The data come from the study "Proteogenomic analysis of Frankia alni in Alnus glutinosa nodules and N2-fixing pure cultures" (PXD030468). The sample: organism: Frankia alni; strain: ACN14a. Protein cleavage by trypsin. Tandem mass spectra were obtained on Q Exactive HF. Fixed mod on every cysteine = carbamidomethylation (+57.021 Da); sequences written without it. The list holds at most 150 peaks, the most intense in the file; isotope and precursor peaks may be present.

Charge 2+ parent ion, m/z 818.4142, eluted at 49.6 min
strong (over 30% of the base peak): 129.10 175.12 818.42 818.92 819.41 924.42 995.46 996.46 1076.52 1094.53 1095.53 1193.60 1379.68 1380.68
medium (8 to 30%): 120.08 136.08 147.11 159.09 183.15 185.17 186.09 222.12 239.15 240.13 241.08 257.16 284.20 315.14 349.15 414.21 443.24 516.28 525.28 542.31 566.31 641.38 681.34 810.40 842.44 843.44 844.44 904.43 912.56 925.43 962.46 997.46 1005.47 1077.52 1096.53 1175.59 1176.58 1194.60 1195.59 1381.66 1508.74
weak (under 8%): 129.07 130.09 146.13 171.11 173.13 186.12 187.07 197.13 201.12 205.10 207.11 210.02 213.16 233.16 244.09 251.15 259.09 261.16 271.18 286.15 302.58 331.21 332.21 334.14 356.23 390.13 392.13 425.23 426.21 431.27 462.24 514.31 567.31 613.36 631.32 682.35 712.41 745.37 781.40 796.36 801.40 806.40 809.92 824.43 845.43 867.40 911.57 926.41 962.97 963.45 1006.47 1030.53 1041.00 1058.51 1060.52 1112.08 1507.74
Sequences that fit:
1. KQWVVAGADDMFIR (90%)
Elemental formula: C74H114N20O20S | Theoretical neutral mass: 1634.8239 Da | Backbone bonds with an ion: 11 of 13 | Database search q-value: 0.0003 | Order not fixed by the main ion series: M11-I13
Peak assignments:
y1: 175.12
y4: 566.31
y5: 681.34
y6: 796.36
y7: 867.40
y8: 924.42
y9: 995.46
y10: 1094.53
y11: 1193.60
y12: 1379.68
y13: 1507.74
b2: 257.16
b3: 443.24
b4: 542.31
b5: 641.38
b6: 712.41
y2-NH3: 271.18
y10-H2O: 1076.52
y11-H2O: 1175.59
y13-H2O++: 745.37
b2-H2O: 239.15
b2-NH3: 240.13
b3-H2O: 425.23
b3-NH3: 426.21
b4-NH3: 525.28
a4: 514.31
precursor-NH3++: 809.92
precursor++: 818.42
AG internal: 129.07
VA internal: 171.11
AD internal: 187.07
FI-CO internal: 233.16
GAD internal: 244.09
FI internal: 261.16
WV internal: 286.15
QW internal: 315.14
QWV internal: 414.21
F immonium: 120.08
W immonium: 159.09
y4 M+1: 567.31
precursor++ M+1: 818.92
y8 M+1: 925.43
y9 M+1: 996.46
y9 M+2: 997.46
y10-H2O M+1: 1077.52
y10 M+1: 1095.53
y10 M+2: 1096.53
y11-H2O M+1: 1176.58
y11 M+1: 1194.60
y12 M+1: 1380.68
y13 M+1: 1508.74